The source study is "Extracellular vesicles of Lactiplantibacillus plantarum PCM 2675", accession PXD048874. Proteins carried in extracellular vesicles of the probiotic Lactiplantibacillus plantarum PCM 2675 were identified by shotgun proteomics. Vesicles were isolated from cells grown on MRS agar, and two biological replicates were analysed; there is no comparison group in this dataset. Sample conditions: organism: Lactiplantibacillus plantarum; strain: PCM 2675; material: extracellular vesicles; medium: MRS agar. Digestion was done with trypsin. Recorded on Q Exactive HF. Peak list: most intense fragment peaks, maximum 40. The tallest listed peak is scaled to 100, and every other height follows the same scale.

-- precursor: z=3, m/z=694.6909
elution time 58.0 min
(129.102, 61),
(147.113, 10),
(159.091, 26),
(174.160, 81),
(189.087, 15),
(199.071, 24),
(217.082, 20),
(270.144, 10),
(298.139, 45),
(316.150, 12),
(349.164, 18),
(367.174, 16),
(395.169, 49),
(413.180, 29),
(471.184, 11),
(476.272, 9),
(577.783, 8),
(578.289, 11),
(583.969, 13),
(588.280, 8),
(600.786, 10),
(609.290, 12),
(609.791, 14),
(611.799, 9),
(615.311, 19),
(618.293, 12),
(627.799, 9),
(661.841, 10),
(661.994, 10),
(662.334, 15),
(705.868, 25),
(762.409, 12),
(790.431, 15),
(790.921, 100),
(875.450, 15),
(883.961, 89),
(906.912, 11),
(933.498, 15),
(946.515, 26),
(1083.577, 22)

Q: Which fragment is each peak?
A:
147.113 → y1 +K
476.272 → y4 +SIE
790.431 → y7 +SVQ
946.515 → y9 +GV
1083.577 → y10 +H
705.868 → y13^2+ +AQQ
762.409 → y14^2+ +L
790.921 → y15^2+ +G
883.961 → y16^2+ +W
933.498 → y17^2+ +V
217.082 → b2 +DT
316.150 → b3 +V
129.102 → y1-18
661.841 → y12-17^2+
875.450 → y16-17^2+
199.071 → b2-18
298.139 → b3-18
588.280 → b11-18^2+
189.087 → a2
159.091 → imm W

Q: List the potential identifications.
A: DTVWGLAQQHGVSVQSIEK (prob. 0.99)

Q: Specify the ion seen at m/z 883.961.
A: The identity of the m/z 883.961 peak is y16^2+: the last 16 residues (WGLAQQHGVSVQSIEK), charge 2+.

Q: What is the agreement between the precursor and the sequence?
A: m/z calculated: 694.6920. Resulting error: -1.6 ppm.

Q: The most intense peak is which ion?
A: That's y15^2+ at m/z 790.921, in other words the last 15 residues (GLAQQHGVSVQSIEK), charge 2+.